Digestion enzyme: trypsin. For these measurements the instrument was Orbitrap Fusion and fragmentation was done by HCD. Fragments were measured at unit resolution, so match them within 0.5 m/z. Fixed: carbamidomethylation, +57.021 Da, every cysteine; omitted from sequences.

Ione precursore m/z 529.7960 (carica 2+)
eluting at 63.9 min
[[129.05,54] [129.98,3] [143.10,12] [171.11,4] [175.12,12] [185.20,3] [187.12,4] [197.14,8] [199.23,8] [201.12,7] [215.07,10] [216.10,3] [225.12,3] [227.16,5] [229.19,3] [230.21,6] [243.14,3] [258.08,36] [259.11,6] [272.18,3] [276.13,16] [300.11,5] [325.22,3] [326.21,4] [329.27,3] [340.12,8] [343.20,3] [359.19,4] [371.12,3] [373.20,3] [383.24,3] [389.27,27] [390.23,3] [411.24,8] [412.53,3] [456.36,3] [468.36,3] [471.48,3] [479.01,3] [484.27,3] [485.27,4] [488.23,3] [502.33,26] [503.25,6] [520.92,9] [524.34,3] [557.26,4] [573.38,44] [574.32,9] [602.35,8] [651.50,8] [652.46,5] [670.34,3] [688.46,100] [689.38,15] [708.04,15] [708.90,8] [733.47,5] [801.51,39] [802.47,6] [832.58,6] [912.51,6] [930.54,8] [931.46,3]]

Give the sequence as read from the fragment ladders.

Precursor: m/z 529.7960; charge: 2+; neutral mass: 1057.577 Da.

Series: y; read from: C-terminus; start: water plus a proton (19.018):
y1 175.12: +156.10 = R
y2 276.13: +101.01 = T
y3 389.27: +113.14 = L/I
y4 502.33: +113.06 = L/I
y5 573.38: +71.05 = A
y6 688.46: +115.08 = D
y7 801.51: +113.05 = L/I
y8 930.54: +129.03 = E
Remaining mass between the last y ion and MH+: 128.04 = a gap consistent with K/Q, or A + G

The b-ion series, read from the N-terminus, with a start of 1.007 (one proton):
b ion 129.05: +128.04 = a gap consistent with K/Q, or A + G
b ion 258.08: +129.03 = E
b ion 371.12: +113.04 = L/I
b ion 557.26: +186.14 = a gap consistent with W, or A + D, or E + G, or S + V
b ion 670.34: +113.08 = L/I
From the final b ion to the whole peptide (MH+ minus water): 370.23 = an unread stretch

These singly charged ions give only part of the sequence: (128.04 Da)ELDALLTR. L stands for leucine or isoleucine, which have the same mass.

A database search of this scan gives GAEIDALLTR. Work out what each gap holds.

128.04 = GA (calculated 128.059)
Its calculated mass is 1057.577 Da, and the precursor gives 1057.577.

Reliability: near certain, 99%
Annotated peaks:
- 688.46: y6
- 129.05: b2
- 573.38: y5
- 801.51: y7
- 258.08: b3
- 389.27: y3
- 502.33: y4
- 276.13: y2
- 689.38: y6 iso1
- 175.12: y1
- 520.92: parent-H2O++
- 574.32: y5 iso1
- 930.54: y8
- 503.25: y4 iso1
- 802.47: y7 iso1
- 230.21: a3
- 912.51: y8-H2O
- 485.27: y4-NH3
- 557.26: b6
- 343.20: a4
- 390.23: y3 iso1
- 670.34: b7
- 371.12: b4
- 931.46: y8 iso1